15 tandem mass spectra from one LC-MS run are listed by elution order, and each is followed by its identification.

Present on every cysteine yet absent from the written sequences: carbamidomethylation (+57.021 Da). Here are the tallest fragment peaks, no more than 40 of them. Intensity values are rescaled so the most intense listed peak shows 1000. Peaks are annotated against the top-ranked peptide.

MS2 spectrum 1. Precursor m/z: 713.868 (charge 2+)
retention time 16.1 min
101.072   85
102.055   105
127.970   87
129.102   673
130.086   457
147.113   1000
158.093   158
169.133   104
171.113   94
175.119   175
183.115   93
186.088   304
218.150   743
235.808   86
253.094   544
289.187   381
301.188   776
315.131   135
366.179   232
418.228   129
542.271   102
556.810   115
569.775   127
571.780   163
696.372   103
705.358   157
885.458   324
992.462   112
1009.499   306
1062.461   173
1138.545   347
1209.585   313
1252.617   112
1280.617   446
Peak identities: 101.072: imm(Q), 102.055: imm(E), 129.102: y1-H2O, 130.086: y1-NH3, 147.113: y1, 158.093: a2, 186.088: b2, 218.150: y2, 289.187: y3, 315.131: b3, 418.228: y4, 542.271: b5, 556.810: y10(2+), 569.775: b10(2+), 705.358: prec-NH3(2+), 885.458: y8, 992.462: b9-NH3, 1009.499: b9, 1138.545: b10, 1209.585: b11, 1280.617: b12
Likeliest peptide: NAEARPQLEEAAK
Reliability: 99%
Bonds covered: 7 of 12

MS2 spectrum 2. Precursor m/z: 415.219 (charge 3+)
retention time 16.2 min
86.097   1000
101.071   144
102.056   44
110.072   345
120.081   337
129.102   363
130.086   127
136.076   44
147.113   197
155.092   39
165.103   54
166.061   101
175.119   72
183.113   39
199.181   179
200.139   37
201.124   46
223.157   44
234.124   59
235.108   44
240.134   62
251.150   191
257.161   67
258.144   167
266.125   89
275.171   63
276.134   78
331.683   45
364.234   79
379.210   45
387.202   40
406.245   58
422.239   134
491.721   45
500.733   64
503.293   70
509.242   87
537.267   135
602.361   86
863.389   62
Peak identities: 86.097: imm(L/I), 101.071: imm(Q), 110.072: imm(H), 120.081: imm(F), 129.102: y1-H2O, 130.086: y1-NH3, 147.113: y1, 199.181: a2, 223.157: internal IH-CO, 251.150: internal IH, 257.161: y2-H2O, 258.144: y2-NH3, 266.125: internal HQ, 275.171: y2, 276.134: internal FQ, 364.234: b3, 379.210: internal IHQ, 422.239: y3, 509.242: y8(2+), 537.267: y4, 863.389: y7-NH3
Likeliest peptide: LIHQNTDFQK
Reliability: 99%
Bonds covered: 6 of 9

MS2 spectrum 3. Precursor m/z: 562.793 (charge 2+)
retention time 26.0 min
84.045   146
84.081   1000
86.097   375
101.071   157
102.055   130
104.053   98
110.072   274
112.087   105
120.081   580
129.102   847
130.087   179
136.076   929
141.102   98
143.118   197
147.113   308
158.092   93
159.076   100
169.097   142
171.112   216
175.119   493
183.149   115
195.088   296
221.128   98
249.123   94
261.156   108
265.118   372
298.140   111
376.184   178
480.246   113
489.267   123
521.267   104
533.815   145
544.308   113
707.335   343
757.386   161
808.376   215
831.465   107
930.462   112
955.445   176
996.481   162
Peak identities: 84.045: imm(E-H2O), 84.081: imm(K-NH3), 102.055: imm(E), 104.053: imm(M), 120.081: imm(F), 129.102: y1-H2O, 130.087: y1-NH3, 147.113: y1, 480.246: y4, 996.481: y10
Likeliest peptide: KSGAVAMFGEK
Reliability: 90%
Bonds covered: 3 of 10
Looks chimeric with: VAFTGETSTGR [z=2] - 171.112: b2, 175.119: y1, 521.267: y5, 707.335: y7, 808.376: y8, 955.445: y9

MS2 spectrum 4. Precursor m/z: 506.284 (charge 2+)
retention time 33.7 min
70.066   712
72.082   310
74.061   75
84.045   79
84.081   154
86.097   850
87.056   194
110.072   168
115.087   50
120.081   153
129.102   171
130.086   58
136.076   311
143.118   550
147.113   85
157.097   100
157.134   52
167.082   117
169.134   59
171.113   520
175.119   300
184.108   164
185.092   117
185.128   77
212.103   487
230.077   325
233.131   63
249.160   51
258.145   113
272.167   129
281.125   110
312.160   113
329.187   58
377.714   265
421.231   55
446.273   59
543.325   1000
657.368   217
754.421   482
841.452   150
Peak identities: 70.066: imm(P), 86.097: imm(L/I), 87.056: imm(N), 143.118: a2, 157.097: internal SP-CO, 157.134: internal AL-CO, 167.082: internal SP-H2O, 171.113: b2, 175.119: y1, 184.108: internal PN-CO, 185.092: internal SP, 185.128: internal AL, 212.103: internal PN, 258.145: b3, 272.167: y5(2+), 329.187: y6(2+), 377.714: y7(2+), 421.231: y8(2+), 446.273: y4, 543.325: y5, 657.368: y6, 754.421: y7, 841.452: y8
Likeliest peptide: GLSPNPSALR
Reliability: 99%
Bonds covered: 6 of 9

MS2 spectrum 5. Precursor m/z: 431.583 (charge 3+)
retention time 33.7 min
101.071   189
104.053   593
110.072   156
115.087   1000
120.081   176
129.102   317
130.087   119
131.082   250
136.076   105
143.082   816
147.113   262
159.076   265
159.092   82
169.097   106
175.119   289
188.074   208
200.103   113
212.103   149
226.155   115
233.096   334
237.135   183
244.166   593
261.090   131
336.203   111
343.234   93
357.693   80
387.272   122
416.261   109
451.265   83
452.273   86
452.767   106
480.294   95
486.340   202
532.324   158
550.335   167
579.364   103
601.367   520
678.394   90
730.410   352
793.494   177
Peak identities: 101.071: imm(Q), 110.072: imm(H), 115.087: a2, 129.102: y1-H2O, 130.087: y1-NH3, 143.082: b2, 147.113: y1, 226.155: y2-H2O, 244.166: y2, 336.203: internal VHV, 343.234: y3, 451.265: internal TLVH, 452.273: y8-H2O(2+), 452.767: y8-NH3(2+), 480.294: y4, 579.364: y5, 793.494: y7
Likeliest peptide: AAASAQTLVHVPK
Reliability: 99%
Bonds covered: 7 of 12

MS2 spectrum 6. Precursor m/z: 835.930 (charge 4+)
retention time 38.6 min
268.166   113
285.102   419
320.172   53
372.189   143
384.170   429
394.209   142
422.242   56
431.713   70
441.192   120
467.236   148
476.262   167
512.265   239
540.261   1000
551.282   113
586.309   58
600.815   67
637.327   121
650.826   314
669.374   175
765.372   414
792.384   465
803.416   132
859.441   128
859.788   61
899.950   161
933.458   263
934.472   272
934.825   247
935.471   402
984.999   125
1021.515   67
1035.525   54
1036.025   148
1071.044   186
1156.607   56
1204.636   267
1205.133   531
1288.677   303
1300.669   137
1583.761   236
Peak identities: 268.166: internal PAV, 285.102: b2, 320.172: b3-CH4SO, 384.170: b3, 394.209: internal PQPA, 422.242: internal VPQP, 431.713: b8(2+), 441.192: b4, 467.236: b9(2+), 476.262: b5-CH4SO, 512.265: a5, 540.261: b5, 551.282: b11(2+), 586.309: y12(2+), 600.815: b12(2+), 650.826: y13(2+), 765.372: b7, 792.384: y16(2+), 803.416: y25(3+), 859.441: y27(3+), 899.950: y18(2+), 933.458: b9, 934.472: y29(3+), 935.471: y19(2+), 984.999: y20(2+), 1035.525: y21(2+), 1071.044: y22(2+), 1204.636: y25(2+), 1205.133: y25(2+)+i, 1288.677: y27(2+), 1300.669: y13, 1583.761: y16
Likeliest peptide: M(+15.99)HVGVPQPAPAVATVASKPADEPSRPAATGSEAK
Reliability: 90%
Bonds covered: 16 of 33

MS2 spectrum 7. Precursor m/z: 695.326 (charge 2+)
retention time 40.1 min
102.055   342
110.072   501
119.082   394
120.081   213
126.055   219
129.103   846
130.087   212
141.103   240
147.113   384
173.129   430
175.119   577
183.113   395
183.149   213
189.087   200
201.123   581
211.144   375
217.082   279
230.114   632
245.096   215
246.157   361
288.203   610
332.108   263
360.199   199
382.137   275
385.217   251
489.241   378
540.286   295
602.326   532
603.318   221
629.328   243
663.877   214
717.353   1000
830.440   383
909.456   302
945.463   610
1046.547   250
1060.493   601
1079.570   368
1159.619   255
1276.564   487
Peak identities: 102.055: a1, 110.072: imm(H), 129.103: y1-H2O, 130.087: y1-NH3, 147.113: y1, 217.082: a2, 382.137: b3, 909.456: y9
Likeliest peptide: EDHVSMGMTAALK
Reliability: 90%
Bonds covered: 3 of 12

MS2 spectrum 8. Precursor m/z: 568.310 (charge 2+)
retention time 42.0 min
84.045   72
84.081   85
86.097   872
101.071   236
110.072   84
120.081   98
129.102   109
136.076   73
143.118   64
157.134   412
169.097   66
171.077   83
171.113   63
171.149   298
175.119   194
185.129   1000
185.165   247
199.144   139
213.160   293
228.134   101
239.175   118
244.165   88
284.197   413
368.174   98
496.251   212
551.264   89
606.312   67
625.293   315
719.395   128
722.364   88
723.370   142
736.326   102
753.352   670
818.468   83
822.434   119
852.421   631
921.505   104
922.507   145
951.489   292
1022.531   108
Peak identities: 84.045: imm(E-H2O), 86.097: imm(L/I), 101.071: imm(Q), 120.081: imm(F), 143.118: internal AV-CO, 157.134: a2, 171.113: internal AV, 171.149: internal VV-CO, 175.119: y1, 185.129: b2, 199.144: internal VV, 228.134: internal VQ, 284.197: b3, 368.174: y6-H2O(2+), 496.251: y4, 625.293: y5, 736.326: y6-NH3, 753.352: y6, 852.421: y7, 951.489: y8, 1022.531: y9
Likeliest peptide: LAVVQESFSR
Reliability: 99%
Bonds covered: 7 of 9

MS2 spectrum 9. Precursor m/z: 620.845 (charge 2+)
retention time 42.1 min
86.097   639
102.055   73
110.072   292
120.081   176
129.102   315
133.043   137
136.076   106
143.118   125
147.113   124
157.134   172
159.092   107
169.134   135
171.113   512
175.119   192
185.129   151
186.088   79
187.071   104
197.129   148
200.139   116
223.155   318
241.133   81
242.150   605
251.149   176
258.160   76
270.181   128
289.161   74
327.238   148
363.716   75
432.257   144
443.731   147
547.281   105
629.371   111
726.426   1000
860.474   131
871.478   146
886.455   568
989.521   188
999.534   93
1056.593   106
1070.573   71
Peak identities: 86.097: imm(L/I), 133.043: imm(C(cam)), 143.118: a2, 157.134: internal AI-CO, 171.113: b2, 175.119: y1, 185.129: internal AI, 242.150: b3, 363.716: y8(2+), 443.731: y9(2+), 629.371: y7, 726.426: y8, 886.455: y9, 999.534: y10, 1070.573: y11
Likeliest peptide: VAAICPGAVGAVR
Reliability: 99%
Bonds covered: 6 of 12

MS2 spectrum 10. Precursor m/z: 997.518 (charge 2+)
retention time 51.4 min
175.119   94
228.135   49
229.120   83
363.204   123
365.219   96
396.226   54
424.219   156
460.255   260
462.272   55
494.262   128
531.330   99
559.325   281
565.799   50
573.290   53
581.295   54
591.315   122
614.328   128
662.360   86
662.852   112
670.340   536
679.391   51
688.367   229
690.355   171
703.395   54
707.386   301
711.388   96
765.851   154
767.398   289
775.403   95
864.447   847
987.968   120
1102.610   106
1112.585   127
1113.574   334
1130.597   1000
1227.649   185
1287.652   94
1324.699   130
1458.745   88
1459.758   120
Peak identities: 228.135: b2, 229.120: internal VE, 363.204: internal APPP, 365.219: internal PPAV, 424.219: internal PPTGA, 460.255: internal PPPPA, 462.272: internal PPPAV, 494.262: internal PPAVE, 559.325: internal PPPPAV, 565.799: b11(2+), 573.290: y6, 581.295: internal PPAVES, 591.315: internal PPPAVE, 614.328: b12(2+), 662.852: b13(2+), 670.340: y7, 679.391: a6, 690.355: b6-NH3, 707.386: b6, 711.388: b14(2+), 767.398: y8, 864.447: y9, 1112.585: b11-H2O, 1113.574: b11-NH3, 1130.597: b11, 1227.649: b12, 1287.652: y14, 1324.699: b13
Likeliest peptide: QVQTLHPPTGAPPPPAVESA
Reliability: 90%
Bonds covered: 6 of 19

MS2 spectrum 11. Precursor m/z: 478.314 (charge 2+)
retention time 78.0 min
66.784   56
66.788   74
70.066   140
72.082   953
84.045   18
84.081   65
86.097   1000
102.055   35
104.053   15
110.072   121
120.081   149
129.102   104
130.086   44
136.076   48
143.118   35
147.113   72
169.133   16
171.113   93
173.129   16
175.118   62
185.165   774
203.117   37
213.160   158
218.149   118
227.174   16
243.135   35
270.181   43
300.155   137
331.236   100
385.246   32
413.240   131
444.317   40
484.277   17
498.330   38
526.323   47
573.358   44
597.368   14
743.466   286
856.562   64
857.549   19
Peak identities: 72.082: imm(V), 84.045: imm(E-H2O), 84.081: imm(K-NH3), 86.097: imm(L/I), 102.055: imm(E), 129.102: y1-H2O, 130.086: y1-NH3, 143.118: internal LG-CO, 147.113: y1, 171.113: internal LG, 185.165: a2, 213.160: b2, 218.149: y2, 227.174: internal LL, 243.135: internal LE, 270.181: b3, 300.155: internal GLE, 331.236: y3, 413.240: internal LGLE, 444.317: y4, 573.358: y5, 743.466: y7
Likeliest peptide: VLGLELLAK
Reliability: 99%
Bonds covered: 7 of 8

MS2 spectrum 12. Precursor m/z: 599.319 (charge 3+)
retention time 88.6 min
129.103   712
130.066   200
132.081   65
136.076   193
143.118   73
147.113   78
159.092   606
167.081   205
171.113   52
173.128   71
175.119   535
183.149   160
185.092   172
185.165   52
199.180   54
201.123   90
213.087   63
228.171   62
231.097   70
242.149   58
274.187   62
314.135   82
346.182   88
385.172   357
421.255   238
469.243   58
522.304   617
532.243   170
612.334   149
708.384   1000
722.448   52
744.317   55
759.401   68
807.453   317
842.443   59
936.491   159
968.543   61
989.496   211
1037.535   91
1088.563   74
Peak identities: 159.092: imm(W), 167.081: internal PS-H2O, 175.119: y1, 185.092: internal PS, 213.087: internal TE-H2O, 228.171: b2, 231.097: internal TE, 274.187: y2, 314.135: internal PSE, 346.182: y5-NH3(2+), 385.172: internal PSEA, 421.255: y3, 522.304: y4, 532.243: internal PSEAF, 612.334: b6, 708.384: y5, 759.401: b7, 807.453: y6, 842.443: b8-H2O, 936.491: y7, 989.496: b9, 1037.535: y8, 1088.563: b10
Likeliest peptide: KVPSEAFTEVWTFVR
Reliability: 99%
Bonds covered: 10 of 14

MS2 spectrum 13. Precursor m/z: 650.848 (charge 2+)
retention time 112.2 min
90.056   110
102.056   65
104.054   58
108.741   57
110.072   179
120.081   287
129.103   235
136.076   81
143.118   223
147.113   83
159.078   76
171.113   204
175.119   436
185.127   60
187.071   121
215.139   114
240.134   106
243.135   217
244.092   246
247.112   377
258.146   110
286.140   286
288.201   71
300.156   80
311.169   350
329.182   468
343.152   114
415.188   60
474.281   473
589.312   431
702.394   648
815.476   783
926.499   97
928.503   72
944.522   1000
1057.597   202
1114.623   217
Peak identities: 102.056: imm(E), 143.118: internal GL-CO, 159.078: a2, 171.113: internal GL, 175.119: y1, 187.071: b2, 215.139: internal LE-CO, 243.135: internal LE, 244.092: b3, 286.140: internal DGL, 288.201: y2, 300.156: internal GLE, 474.281: y3, 589.312: y4, 702.394: y5, 815.476: y6, 926.499: y7-H2O, 944.522: y7, 1057.597: y8, 1114.623: y9
Likeliest peptide: ADGLELLDWLR
Reliability: 99%
Bonds covered: 9 of 10

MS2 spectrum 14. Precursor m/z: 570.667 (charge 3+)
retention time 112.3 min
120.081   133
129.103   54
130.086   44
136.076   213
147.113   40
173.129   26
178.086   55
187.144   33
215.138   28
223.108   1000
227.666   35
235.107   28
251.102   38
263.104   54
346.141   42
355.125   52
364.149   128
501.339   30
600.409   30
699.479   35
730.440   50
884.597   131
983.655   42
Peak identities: 120.081: imm(F), 129.103: y1-H2O, 130.086: y1-NH3, 136.076: imm(Y), 147.113: y1, 187.144: internal TL-CO, 215.138: internal TL, 223.108: a2, 235.107: internal FD-CO, 251.102: b2, 263.104: internal FD, 346.141: internal FDT-H2O, 364.149: internal FDT, 501.339: y5, 600.409: y6, 699.479: y7, 730.440: y14(2+), 884.597: y9, 983.655: y10
Likeliest peptide: SYFDTLVGKVVGIALK
Reliability: 90%
Bonds covered: 7 of 15

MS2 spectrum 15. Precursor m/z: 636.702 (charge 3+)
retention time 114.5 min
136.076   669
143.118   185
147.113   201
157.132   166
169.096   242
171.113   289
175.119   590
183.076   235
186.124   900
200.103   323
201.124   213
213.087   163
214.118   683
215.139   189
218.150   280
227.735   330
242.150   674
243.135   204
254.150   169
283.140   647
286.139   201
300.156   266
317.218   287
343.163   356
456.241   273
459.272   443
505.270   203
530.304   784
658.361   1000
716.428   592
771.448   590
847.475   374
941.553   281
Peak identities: 143.118: internal LG-CO, 171.113: internal LG, 175.119: y1, 186.124: a2, 200.103: internal QA, 214.118: b2, 215.139: internal EL-CO, 242.150: internal LQ, 243.135: internal EL, 286.139: internal GLD, 343.163: b3, 456.241: b4, 459.272: y5, 530.304: y6, 658.361: y7, 771.448: y8, 941.553: y10
Likeliest peptide: NVELLGLDLGLLQAGAGVR
Reliability: 99%
Bonds covered: 9 of 18

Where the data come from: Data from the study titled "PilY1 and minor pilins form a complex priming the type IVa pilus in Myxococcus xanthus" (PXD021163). Biological source: Myxococcus xanthus DK 1622. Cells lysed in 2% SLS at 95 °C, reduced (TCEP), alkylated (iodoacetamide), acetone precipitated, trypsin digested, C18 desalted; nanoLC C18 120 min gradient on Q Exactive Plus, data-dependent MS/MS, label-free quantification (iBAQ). The sample: strain: DK1622 derivative. Digestion protease: trypsin.